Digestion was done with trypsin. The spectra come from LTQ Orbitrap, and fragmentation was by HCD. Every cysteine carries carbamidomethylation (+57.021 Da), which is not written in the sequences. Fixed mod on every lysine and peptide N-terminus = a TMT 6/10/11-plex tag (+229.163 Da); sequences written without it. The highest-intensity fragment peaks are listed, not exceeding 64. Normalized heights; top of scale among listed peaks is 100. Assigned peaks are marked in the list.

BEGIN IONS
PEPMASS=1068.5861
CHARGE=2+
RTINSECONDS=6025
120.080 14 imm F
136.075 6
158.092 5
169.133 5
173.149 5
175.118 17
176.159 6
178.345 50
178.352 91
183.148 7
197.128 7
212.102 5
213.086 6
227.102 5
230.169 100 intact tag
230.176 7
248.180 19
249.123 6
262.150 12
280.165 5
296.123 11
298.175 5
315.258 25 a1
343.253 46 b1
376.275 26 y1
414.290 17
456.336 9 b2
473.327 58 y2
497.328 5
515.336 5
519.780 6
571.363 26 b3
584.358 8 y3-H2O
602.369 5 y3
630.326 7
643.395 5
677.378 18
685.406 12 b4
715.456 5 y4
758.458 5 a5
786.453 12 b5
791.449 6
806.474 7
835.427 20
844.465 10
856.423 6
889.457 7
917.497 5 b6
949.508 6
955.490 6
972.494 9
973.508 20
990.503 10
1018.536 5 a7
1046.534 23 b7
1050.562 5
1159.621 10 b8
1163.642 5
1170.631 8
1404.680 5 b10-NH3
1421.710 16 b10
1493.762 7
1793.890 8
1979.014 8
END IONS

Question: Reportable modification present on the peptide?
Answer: No reportable modification.

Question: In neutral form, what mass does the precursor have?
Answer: From (m/z − 1.00728) × 2 we get 2135.158 Da.

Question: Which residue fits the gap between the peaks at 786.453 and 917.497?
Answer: The gap amounts to 131.044; the matching residue is methionine (M) at residue mass 131.040.

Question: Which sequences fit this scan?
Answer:
- LLDNTMEIFDIEPK	0.99